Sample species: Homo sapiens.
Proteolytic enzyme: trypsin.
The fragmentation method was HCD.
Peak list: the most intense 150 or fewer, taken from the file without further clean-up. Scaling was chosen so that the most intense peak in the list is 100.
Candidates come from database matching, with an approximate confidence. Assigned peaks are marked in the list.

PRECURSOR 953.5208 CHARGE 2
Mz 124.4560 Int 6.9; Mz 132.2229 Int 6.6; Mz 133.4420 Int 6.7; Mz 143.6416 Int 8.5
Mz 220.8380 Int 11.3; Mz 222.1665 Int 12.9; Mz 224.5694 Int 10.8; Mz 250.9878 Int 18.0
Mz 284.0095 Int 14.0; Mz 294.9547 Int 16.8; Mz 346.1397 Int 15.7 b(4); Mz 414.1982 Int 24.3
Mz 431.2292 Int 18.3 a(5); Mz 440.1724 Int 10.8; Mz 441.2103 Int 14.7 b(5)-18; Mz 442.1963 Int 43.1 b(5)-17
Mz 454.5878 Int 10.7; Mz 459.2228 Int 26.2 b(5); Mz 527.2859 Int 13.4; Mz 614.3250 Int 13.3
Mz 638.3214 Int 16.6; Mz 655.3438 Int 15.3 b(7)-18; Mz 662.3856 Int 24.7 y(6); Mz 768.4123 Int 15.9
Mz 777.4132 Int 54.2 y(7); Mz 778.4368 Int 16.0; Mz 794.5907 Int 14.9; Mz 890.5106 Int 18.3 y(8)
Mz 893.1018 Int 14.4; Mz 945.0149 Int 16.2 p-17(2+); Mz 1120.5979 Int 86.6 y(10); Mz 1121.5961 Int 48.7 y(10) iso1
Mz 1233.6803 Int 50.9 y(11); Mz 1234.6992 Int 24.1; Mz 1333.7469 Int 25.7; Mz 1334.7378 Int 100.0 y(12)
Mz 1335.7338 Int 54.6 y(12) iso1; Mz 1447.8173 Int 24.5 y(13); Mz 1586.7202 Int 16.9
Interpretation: SSGNLLTIETLN(+0.98)GTMILK
Assignment confidence: high, 90%
Modifications: deamidation on N12
Chemical formula: C82H144N20O29S
Calculated monoisotopic mass: 1905.0129 Da
Precursor error: +7.4 ppm
Intensity explained: 65%
Bonds covered: 8 of 17
Observed mass: 1905.027 Da
Residues whose order the peaks leave open: S1-N4, E9-T10, G13-K18